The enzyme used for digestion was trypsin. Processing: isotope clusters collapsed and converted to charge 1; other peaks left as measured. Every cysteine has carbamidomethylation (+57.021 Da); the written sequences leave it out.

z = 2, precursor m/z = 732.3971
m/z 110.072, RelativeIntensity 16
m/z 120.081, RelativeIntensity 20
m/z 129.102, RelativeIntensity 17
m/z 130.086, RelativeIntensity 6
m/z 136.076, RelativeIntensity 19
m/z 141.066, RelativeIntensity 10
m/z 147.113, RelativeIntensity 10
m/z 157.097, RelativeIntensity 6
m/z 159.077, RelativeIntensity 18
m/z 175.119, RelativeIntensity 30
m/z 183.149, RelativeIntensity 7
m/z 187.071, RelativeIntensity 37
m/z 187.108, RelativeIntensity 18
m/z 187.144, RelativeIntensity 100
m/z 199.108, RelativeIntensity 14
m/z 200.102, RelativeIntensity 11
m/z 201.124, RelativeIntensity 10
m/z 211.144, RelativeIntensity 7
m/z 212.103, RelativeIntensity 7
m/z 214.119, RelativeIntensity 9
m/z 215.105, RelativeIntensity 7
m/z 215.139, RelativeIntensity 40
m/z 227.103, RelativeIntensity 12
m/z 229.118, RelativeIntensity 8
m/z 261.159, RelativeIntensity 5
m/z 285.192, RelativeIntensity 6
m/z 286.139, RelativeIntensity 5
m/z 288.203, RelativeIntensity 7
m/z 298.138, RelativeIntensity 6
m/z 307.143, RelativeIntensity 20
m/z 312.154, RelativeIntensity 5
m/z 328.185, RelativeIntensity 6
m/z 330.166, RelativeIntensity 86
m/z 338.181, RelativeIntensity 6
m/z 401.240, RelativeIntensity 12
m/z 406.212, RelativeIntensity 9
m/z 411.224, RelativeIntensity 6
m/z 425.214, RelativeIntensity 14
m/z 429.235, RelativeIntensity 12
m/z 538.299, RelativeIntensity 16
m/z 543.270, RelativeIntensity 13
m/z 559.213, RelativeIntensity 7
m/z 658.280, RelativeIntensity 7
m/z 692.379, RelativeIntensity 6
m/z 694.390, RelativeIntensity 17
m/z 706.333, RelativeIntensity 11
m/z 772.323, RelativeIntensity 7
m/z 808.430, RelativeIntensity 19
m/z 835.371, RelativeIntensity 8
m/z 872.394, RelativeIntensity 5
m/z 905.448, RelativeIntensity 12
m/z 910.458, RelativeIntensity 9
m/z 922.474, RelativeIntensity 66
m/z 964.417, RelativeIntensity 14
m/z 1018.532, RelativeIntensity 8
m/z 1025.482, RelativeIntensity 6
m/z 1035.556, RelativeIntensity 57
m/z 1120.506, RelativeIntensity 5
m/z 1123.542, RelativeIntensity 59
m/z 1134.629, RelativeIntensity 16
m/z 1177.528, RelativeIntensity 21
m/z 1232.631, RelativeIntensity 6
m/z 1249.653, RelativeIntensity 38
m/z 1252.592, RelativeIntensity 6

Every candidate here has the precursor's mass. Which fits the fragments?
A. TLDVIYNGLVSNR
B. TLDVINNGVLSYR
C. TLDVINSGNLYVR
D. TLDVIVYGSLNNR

The answer is TLDVINNGVLSYR, option B.

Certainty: 99%
Interpreted peaks: {"129.10": "int GV-CO", "136.08": "imm. Y", "157.10": "int GV", "175.12": "y1", "187.14": "a2", "201.12": "int LS", "215.14": "b2", "229.12": "int LD", "312.15": "b3-H2O", "328.19": "int LDV", "330.17": "b3", "338.18": "y2", "401.24": "a4", "411.22": "b4-H2O", "425.21": "y3", "429.24": "b4", "538.30": "y4", "694.39": "y6", "808.43": "y7", "905.45": "y8-NH3", "922.47": "y8", "1018.53": "y9-NH3", "1035.56": "y9", "1134.63": "y10", "1232.63": "y11-NH3", "1249.65": "y11"}